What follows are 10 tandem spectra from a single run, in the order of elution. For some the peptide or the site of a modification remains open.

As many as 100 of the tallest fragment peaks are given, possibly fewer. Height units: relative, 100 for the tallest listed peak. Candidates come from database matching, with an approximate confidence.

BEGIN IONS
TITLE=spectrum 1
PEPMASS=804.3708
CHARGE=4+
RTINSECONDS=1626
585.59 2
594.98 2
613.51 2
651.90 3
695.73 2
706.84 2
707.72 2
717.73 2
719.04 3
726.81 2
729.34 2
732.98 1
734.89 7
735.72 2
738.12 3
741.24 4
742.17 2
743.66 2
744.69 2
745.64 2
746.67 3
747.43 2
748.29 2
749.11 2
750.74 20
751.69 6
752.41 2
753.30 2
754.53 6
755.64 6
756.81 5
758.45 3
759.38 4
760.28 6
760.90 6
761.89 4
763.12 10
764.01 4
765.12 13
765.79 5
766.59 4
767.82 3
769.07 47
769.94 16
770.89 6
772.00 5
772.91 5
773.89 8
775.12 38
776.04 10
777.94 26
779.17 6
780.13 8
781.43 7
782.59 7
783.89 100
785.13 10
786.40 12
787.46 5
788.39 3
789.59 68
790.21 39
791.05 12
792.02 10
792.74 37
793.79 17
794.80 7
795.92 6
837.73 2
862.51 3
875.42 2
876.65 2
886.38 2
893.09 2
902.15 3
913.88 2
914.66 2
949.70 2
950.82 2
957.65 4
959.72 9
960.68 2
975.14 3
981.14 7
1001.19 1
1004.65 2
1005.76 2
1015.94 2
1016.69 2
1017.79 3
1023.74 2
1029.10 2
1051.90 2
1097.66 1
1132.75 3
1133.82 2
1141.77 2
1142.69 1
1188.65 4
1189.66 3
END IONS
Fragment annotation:
959.72 y17^2
741.24 b6
742.17 b6 13C
Proposed peptide: [Carbamyl]-DSVMHQKDEALDEENKPGGQQDKTSEQK
Certainty: doubtful
Measured neutral mass: 3213.454 Da

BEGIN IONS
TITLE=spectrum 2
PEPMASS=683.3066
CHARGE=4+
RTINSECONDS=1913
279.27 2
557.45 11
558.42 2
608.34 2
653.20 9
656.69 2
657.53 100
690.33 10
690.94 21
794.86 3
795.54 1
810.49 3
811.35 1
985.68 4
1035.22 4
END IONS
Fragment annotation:
557.45 y5
279.27 y5^2
794.86 y21^3
810.49 y8-NH3
558.42 y5 13C
811.35 y8-NH3 13C
Proposed peptide: [Carbamidomethyl]-YKDSAQKDDMIFEDC[Carbamidomethyl]GNVPSEPK
Certainty: doubtful
Also possible: YKDSAQKDDM[Carbamidomethyl]IFEDC[Carbamidomethyl]GNVPSEPK, doubtful
Too few site-determining ions to place the modification firmly.
Measured neutral mass: 2729.197 Da

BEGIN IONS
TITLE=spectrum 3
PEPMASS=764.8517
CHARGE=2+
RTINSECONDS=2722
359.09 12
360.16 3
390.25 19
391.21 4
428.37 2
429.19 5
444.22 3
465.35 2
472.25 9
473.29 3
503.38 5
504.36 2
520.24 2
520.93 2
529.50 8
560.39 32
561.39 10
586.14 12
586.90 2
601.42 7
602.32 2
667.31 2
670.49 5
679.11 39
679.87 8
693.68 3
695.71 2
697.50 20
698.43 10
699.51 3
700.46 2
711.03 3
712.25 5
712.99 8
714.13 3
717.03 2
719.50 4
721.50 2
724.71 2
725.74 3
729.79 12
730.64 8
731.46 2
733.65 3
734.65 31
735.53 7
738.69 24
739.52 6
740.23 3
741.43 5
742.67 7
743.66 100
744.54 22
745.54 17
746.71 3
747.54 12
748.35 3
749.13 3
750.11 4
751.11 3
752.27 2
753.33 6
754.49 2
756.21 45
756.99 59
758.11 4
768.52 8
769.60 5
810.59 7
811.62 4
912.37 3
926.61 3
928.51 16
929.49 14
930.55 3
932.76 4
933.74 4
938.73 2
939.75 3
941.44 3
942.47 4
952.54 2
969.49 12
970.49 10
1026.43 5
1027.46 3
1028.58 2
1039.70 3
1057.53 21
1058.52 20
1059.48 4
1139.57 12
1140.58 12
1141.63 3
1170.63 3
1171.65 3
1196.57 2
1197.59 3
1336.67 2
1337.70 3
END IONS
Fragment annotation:
390.25 y4
503.38 y5
560.39 y6
697.50 y7
768.52 y8
928.51 y9
1057.53 y10
529.50 y10^2
1170.63 y11
586.14 y11^2
679.11 y12^2
359.09 b2
472.25 b3
601.42 b4
969.49 b7
1026.43 b8
1139.57 b9
1196.57 b10
1336.67 b12-H2O
444.22 a3
941.44 a7
756.21 parent-H2O^2
360.16 b2 13C
391.21 y4 13C
473.29 b3 13C
504.36 y5 13C
561.39 y6 13C
602.32 b4 13C
698.43 y7 13C
769.60 y8 13C
970.49 b7 13C
1027.46 b8 13C
Proposed peptide: [Carbamyl]-EWIEC[Carbamidomethyl]AHGIGGTR
Certainty: fairly confident
PTMs: carbamylation on the N-terminus and carbamidomethylation on C5 | Measured neutral mass: 1527.689 Da

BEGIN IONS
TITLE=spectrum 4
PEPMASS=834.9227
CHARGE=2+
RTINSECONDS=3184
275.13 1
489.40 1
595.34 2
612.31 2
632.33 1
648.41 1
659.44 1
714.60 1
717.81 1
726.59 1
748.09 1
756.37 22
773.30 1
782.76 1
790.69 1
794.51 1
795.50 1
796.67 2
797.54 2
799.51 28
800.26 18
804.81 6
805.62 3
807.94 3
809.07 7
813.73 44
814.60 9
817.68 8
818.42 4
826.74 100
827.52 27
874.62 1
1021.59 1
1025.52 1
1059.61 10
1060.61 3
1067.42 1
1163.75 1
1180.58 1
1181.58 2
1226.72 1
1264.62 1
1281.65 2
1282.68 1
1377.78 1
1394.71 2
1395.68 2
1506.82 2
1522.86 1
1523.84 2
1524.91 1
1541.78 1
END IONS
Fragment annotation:
1394.71 b12
756.37 y8-NH3 or y14^2
826.74 parent-NH3^2
1395.68 b12 13C
Proposed peptide: [Carbamyl]-DREGFFTNGLTLGAK
Certainty: leaning
Measured neutral mass: 1667.831 Da

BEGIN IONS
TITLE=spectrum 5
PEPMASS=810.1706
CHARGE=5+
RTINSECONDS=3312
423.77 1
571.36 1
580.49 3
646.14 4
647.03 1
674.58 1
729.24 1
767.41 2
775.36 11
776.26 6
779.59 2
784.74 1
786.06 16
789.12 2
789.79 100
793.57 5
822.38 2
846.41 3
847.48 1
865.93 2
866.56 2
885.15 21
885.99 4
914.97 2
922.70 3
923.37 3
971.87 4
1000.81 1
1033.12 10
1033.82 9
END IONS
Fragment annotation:
914.97 y15^2
846.41 b7
847.48 b7 13C
Proposed peptide: C[Carbamidomethyl]PEALFQPSFLGMESC[Carbamidomethyl]GIH[Carbamidomethyl]ETTFNSIMKC[Carbamidomethyl]DVDIR
Certainty: doubtful
Also possible: C[Carbamidomethyl]PEALFQPSFLGM[Carbamidomethyl]ESC[Carbamidomethyl]GIHETTFNSIMKC[Carbamidomethyl]DVDIR, doubtful; C[Carbamidomethyl]PEALFQPSFLGMESC[Carbamidomethyl]GIHETTFNSIM[Carbamidomethyl]KC[Carbamidomethyl]DVDIR, doubtful; [Carbamidomethyl]-C[Carbamidomethyl]PEALFQPSFLGMESC[Carbamidomethyl]GIHETTFNSIMKC[Carbamidomethyl]DVDIR, doubtful
Too few site-determining ions to place the modification firmly.
Measured neutral mass: 4045.817 Da

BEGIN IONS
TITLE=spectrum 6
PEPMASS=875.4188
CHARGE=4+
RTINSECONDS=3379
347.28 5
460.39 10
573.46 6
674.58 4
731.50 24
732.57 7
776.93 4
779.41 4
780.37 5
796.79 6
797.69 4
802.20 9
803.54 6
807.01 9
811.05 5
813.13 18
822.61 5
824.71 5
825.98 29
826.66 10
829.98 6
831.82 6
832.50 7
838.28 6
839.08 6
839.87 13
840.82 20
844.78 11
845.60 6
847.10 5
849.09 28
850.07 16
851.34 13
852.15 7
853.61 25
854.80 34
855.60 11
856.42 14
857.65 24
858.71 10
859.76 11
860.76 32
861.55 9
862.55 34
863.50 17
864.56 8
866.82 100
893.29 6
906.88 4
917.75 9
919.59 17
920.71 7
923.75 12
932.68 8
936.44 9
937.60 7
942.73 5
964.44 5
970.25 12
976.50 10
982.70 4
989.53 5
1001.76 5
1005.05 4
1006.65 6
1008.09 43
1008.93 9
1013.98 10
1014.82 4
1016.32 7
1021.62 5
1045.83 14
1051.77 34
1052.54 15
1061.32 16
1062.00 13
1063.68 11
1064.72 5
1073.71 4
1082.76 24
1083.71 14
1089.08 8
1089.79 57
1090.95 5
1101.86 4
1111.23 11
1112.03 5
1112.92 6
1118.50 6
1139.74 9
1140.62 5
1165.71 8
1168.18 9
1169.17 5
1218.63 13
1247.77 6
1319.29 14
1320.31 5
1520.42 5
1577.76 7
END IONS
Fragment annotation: nothing assigned
Proposed peptide: unknown
Measured neutral mass: 3497.646 Da

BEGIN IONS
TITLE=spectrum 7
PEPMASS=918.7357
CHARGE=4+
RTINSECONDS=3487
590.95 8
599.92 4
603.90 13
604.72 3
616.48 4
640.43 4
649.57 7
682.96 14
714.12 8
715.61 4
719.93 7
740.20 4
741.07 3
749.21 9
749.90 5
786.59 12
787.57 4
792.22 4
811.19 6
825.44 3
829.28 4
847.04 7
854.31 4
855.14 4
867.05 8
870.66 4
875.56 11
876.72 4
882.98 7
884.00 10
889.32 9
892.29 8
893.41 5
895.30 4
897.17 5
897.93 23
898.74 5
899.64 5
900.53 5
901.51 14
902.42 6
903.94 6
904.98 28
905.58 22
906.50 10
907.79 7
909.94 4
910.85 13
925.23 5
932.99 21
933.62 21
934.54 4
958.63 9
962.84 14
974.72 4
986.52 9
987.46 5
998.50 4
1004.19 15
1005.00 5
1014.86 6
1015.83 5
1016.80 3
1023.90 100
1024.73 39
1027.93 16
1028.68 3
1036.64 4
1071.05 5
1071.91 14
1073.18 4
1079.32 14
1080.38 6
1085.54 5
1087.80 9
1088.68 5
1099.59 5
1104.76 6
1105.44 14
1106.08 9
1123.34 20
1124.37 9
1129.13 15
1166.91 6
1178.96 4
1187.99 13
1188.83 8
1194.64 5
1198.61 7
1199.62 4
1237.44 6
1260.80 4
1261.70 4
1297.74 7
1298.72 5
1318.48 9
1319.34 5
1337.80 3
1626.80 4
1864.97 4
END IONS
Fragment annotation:
616.48 y5
786.59 y7
1036.64 y9
1023.90 y18^2
682.96 y18^3
1337.80 y24^2
958.63 y26^3
1027.93 y28^3
1071.91 y29^3
1105.44 y30^3
998.50 b10
1085.54 b11
1198.61 b12
1297.74 b13
1626.80 b16
1318.48 b25^2
962.84 b27^3
986.52 b28^3
1079.32 y19-H2O^2
910.85 b18-H2O^2 or b18-NH3^2
1129.13 y31^3 or b32^3
787.57 y7 13C
1199.62 b12 13C
1298.72 b13 13C
Proposed peptide: SSLATMAHAQSLVEAQ[Deamidated]PNVDKLVEDHLAVQSLIR
Certainty: tentative
Also possible: SSLATMAHAQSLVEAQPNVDKLVEDHLAVQSLIR via the M+1 peak, doubtful; SSLATMAHAQSLVEAQPN[Deamidated]VDKLVEDHLAVQSLIR, doubtful
Measured neutral mass: 3670.914 Da

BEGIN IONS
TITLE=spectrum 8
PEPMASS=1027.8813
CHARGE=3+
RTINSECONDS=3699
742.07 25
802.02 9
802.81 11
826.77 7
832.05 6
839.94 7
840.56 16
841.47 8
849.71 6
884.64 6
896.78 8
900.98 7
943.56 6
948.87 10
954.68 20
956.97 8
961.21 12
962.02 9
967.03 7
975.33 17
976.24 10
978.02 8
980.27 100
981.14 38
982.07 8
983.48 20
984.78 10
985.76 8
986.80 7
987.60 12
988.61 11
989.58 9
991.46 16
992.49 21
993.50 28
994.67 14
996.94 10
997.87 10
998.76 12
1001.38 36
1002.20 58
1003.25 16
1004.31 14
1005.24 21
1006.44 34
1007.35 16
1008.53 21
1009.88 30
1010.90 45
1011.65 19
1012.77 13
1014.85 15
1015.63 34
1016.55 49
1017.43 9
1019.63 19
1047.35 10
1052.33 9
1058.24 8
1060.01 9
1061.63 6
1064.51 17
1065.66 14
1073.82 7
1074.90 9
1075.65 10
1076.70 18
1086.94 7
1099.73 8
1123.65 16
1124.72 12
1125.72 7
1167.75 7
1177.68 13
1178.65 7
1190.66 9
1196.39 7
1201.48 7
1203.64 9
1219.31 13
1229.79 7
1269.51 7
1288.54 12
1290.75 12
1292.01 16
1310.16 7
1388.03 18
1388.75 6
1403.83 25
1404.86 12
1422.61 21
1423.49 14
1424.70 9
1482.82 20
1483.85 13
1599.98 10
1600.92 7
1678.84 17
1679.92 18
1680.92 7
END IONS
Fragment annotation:
954.68 y10
742.07 y15^2
1678.84 y17
896.78 y18^2
1009.88 y20^2
1196.39 y24^2
1288.54 y26^2
1388.03 y28^2
1177.68 b11
1290.75 b12
1403.83 b13
1599.98 b15
884.64 b17^2
1058.24 y21-H2O^2
1064.51 b10 or b20^2
1482.82 y15 or b14-H2O
1178.65 b11 13C
1404.86 b13 13C
1600.92 b15 13C
1679.92 y17 13C
Proposed peptide: H[Carbamidomethyl]IAQLAGNSDLILPVPAFNVINGGSHAGNK
Certainty: doubtful
Also possible: [Carbamidomethyl]-HIAQLAGNSDLILPVPAFNVINGGSHAGNK, doubtful
Too few site-determining ions to place the modification firmly.
Measured neutral mass: 3080.622 Da

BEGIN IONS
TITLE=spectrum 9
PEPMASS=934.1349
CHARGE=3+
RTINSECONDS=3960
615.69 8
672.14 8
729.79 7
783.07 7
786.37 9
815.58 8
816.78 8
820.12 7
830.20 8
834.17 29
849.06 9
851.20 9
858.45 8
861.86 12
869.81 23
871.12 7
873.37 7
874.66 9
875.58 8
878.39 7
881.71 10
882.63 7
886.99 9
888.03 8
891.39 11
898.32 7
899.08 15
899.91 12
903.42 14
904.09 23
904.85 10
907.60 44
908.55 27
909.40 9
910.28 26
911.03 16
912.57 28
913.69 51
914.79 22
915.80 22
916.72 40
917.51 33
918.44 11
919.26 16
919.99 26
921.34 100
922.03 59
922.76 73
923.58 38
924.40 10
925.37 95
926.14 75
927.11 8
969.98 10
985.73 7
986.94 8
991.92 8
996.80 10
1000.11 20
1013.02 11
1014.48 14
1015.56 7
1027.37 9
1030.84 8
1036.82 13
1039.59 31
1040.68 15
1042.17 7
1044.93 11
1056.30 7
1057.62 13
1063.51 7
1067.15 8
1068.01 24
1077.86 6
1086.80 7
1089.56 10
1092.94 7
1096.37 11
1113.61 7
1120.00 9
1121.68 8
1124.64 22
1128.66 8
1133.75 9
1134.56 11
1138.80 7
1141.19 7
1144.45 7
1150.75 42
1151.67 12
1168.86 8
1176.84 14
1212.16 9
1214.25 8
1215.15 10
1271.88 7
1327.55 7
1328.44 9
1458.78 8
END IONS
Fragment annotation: nothing assigned
Proposed peptide: none found
Measured neutral mass: 2799.383 Da

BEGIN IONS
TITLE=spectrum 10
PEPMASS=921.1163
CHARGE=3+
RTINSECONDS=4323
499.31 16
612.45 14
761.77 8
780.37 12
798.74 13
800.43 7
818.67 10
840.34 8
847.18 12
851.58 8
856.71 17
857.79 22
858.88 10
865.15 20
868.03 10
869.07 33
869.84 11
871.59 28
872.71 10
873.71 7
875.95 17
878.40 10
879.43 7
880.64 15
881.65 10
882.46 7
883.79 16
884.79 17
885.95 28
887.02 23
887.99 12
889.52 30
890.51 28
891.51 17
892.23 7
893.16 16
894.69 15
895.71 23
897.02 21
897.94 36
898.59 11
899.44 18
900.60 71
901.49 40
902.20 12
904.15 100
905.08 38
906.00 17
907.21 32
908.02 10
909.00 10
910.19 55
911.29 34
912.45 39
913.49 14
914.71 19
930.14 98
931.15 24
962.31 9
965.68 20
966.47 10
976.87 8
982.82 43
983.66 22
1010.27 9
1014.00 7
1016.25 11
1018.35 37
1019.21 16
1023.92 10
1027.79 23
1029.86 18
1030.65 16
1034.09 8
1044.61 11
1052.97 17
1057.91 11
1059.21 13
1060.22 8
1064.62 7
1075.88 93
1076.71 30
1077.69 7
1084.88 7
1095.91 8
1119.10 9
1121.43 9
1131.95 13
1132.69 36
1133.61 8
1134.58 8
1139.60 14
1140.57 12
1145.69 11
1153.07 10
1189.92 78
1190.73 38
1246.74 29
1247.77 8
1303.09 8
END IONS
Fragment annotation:
800.43 y6
982.82 y17^2
1018.35 y18^2
1075.88 y19^2
1189.92 y21^2
1303.09 y23^2
869.07 y23^3
499.31 b4
612.45 b5
780.37 b7-H2O
878.40 b8-NH3
879.43 b8-NH3 13C
Proposed peptide: [Carbamyl]-NLLDIDAPVTVC[Carbamidomethyl]GDIHGQFFDLMK
Certainty: doubtful
Measured neutral mass: 2760.327 Da

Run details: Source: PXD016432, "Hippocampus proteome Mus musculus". Sample: Mus musculus. Proteins were cut into peptides with trypsin. Spectra were recorded on Orbitrap Fusion ETD using CID fragmentation. Fragment tolerance: 0.5 m/z.